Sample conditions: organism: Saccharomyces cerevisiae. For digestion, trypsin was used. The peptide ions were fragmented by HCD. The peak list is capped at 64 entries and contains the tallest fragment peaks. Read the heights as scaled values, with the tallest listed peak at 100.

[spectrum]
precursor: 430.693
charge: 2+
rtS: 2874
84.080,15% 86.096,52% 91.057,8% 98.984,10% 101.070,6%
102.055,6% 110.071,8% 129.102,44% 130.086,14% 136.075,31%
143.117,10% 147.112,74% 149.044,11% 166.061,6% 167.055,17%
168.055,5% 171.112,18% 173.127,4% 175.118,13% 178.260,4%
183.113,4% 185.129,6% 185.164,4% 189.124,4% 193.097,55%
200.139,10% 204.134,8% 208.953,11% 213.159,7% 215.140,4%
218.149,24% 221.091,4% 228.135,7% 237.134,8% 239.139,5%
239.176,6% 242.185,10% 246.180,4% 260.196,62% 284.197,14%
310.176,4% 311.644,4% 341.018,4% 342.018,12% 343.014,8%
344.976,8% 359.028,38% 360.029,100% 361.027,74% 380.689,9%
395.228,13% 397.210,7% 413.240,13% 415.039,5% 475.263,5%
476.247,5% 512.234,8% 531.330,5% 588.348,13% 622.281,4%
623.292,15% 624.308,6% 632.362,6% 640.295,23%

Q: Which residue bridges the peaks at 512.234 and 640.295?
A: The interval measures 128.061 and matches glutamine (Q), residue mass 128.059.

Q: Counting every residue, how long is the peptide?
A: Residues: 7.

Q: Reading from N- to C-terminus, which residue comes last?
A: Lysine, symbol K.

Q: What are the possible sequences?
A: GYQDSYK (prob. 99%)

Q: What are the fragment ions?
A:
immonium K-NH3 84.080
immonium Q 101.070
y1-H2O 129.102
y1-NH3 130.086
immonium Y 136.075
y1 147.112
a2 193.097
b2 221.091
y2 310.176
y5-H2O++ 311.644
y3 397.210
y4 512.234
y5-H2O 622.281
y5 640.295

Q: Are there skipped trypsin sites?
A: Zero missed sites.

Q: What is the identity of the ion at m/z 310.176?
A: m/z 310.176 is labelled y2, which refers to the last 2 residues (YK), charge 1+.

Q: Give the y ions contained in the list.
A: y1, y2, y3, y4 and y5.